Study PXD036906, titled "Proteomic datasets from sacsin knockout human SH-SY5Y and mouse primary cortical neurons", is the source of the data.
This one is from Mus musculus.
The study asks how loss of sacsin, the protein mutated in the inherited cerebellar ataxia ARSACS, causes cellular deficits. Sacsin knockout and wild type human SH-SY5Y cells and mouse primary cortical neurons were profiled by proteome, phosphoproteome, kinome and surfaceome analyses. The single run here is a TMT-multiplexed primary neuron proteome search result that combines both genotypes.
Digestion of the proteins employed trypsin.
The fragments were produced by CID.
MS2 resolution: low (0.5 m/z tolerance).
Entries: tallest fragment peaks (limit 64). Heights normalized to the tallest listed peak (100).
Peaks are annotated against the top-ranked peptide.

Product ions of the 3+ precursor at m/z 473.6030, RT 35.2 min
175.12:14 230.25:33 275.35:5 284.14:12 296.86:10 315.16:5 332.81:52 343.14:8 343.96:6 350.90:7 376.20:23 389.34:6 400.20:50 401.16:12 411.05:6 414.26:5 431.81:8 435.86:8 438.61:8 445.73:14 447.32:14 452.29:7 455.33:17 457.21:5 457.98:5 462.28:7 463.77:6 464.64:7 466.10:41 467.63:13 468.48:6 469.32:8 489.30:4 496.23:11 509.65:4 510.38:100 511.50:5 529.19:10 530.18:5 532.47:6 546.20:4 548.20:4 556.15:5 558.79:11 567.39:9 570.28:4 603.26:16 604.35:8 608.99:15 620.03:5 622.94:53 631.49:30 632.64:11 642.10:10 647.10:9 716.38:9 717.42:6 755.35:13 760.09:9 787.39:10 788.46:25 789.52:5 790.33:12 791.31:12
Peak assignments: [(510.38, "b6++"), (622.94, "b8++"), (332.81, "b3++"), (400.20, "y3"), (175.12, "y1"), (445.73, "b5++"), (467.63, "prec-H2O+++"), (755.35, "y6"), (401.16, "y3 iso1"), (558.79, "b7++"), (529.19, "y4"), (343.14, "y8+++"), (435.86, "y7++"), (389.34, "b4++")]
Top hit: [TMT6plex]-YRDILEPQR
Posterior probability: 0.99
Mods: a TMT 6/10/11-plex tag on the N-terminus
Elemental formula: C60[13C]4H104N17[15N]O18
Mass error: -0.6 ppm
Explained intensity: 42%
Protein's organism: Mus musculus
Measured neutral mass: 1417.787 Da